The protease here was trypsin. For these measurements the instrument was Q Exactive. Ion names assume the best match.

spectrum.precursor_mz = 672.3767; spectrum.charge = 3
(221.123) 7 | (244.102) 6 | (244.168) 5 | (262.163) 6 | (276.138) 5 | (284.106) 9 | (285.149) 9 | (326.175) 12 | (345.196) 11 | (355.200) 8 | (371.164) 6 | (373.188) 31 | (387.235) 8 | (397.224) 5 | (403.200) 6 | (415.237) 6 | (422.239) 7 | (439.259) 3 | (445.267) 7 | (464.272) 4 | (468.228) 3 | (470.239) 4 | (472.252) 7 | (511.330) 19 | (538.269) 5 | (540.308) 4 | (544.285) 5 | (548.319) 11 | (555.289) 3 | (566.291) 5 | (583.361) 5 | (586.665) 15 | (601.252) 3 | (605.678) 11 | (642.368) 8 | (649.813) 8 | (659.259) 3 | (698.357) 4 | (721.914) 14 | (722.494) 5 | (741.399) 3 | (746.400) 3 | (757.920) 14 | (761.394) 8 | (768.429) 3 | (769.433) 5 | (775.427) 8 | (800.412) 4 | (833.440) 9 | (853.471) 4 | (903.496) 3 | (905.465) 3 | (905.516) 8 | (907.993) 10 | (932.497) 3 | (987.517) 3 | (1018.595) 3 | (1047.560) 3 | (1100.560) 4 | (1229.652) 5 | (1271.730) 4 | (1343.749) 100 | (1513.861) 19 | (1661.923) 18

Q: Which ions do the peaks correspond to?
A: 244.17 [y2]; 511.33 [y5]; 768.43 [y7]; 905.52 [y8]; 1018.60 [y9]; 1343.75 [y12]; 721.91 [y13(2+)]; 1513.86 [y14]; 586.67 [y16(3+)]; 907.99 [y17(2+)]; 605.68 [y17(3+)]; 355.20 [b4]; 769.43 [b8]; 555.29 [b6-H2O]; 1229.65 [b12-H2O]; 326.18 [internal-VPE]; 373.19 [internal-GPFA]; 415.24 [internal-IGPF]; 439.26 [internal-PEVI]

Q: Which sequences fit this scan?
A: SIGPFAVPEVIHWAPGLPK
How sure: 99%